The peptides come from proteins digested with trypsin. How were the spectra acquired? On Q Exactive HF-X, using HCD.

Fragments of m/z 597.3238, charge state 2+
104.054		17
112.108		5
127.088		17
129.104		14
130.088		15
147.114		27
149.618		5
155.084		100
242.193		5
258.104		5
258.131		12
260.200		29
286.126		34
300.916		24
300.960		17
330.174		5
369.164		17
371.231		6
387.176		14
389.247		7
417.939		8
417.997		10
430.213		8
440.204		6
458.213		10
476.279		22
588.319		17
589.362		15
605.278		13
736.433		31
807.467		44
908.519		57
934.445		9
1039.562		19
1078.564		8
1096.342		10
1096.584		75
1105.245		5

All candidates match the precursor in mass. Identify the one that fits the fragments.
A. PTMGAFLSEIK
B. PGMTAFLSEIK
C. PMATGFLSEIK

B (PGMTAFLSEIK). Matched fragment ions of the b and y series: 12 for A, 16 for B and 10 for C.

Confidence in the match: high, 99%
Peak annotations:
mz,ion
104.054,M immonium
127.088,a2
129.104,y1-18
130.088,y1-17
147.114,y1
155.084,b2
258.131,a3
260.200,y2
286.126,b3
369.164,b4-18
371.231,y3-18
387.176,b4
389.247,y3
440.204,b5-18
458.213,b5
476.279,y4
588.319,parent-18^2
589.362,y5
605.278,b6
736.433,y6
807.467,y7
908.519,y8
934.445,b9
1039.562,y9
1078.564,y10-18
1096.584,y10